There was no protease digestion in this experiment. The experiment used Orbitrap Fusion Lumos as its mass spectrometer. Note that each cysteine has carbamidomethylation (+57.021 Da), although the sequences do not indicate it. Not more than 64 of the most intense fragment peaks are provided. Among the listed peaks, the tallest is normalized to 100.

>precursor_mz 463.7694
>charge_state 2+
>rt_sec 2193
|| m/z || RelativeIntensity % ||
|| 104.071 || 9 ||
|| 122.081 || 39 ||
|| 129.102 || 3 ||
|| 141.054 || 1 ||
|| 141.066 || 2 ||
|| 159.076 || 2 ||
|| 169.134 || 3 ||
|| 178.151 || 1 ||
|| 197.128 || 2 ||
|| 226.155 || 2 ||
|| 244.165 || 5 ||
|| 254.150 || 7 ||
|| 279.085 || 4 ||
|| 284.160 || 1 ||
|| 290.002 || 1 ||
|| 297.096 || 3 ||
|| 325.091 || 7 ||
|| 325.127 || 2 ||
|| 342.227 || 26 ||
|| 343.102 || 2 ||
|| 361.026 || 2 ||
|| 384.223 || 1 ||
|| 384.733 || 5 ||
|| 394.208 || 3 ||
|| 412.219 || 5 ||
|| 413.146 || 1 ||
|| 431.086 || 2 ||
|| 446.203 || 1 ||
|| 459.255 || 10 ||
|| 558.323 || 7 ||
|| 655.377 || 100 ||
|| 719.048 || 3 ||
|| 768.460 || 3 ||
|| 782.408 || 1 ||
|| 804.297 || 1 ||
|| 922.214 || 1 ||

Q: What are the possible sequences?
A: GTLPVSQPK
How sure: almost certain

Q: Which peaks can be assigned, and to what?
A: y1-H2O 129.102 | b2-H2O 141.066 | b2 159.076 | int. PV-CO 169.134 | int. PV 197.128 | y2-H2O 226.155 | y2 244.165 | b3-H2O 254.150 | int. PVS 284.160 | y7(2+) 384.733 | int. PVSQ 412.219 | y4 459.255 | y5 558.323 | y6 655.377 | y7 768.460

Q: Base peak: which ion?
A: For m/z 655.377, the assignment is y6: the last 6 residues (PVSQPK), charge 1+.

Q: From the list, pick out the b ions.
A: b2.